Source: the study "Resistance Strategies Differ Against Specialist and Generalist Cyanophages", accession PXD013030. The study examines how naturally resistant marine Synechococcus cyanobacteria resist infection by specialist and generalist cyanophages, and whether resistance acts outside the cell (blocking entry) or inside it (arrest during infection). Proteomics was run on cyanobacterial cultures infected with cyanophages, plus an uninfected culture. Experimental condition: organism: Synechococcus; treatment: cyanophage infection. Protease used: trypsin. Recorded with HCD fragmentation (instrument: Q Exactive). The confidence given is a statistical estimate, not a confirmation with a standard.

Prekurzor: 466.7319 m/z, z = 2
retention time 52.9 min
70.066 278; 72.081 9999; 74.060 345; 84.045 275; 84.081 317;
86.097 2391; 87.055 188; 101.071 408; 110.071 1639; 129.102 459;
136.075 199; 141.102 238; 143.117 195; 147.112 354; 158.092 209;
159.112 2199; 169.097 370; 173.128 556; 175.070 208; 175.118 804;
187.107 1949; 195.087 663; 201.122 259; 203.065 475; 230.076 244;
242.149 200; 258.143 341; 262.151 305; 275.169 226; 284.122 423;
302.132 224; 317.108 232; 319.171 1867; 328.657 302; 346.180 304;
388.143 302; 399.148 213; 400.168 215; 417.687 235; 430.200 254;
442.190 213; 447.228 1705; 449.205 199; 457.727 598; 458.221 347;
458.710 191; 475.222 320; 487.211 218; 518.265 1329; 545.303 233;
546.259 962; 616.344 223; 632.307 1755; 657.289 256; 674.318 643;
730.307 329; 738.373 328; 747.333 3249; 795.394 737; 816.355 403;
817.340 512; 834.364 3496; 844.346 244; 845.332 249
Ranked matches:
1. SGLQAEGNR with an M+1 precursor (80%)
2. HGTVEAYR (15%)
Measured neutral mass: 931.449 Da (M+1 peak)
Identified fragments (best match): immonium E-H2O = 84.045, immonium L/I = 86.097, immonium N = 87.055, immonium Q = 101.071, y1-NH3 = 158.092, y1 = 175.118, b3 = 258.143, y6-H2O++ = 328.657, y3 = 346.180, y4 = 475.222, y5 = 546.259, y6-NH3 = 657.289, y6 = 674.318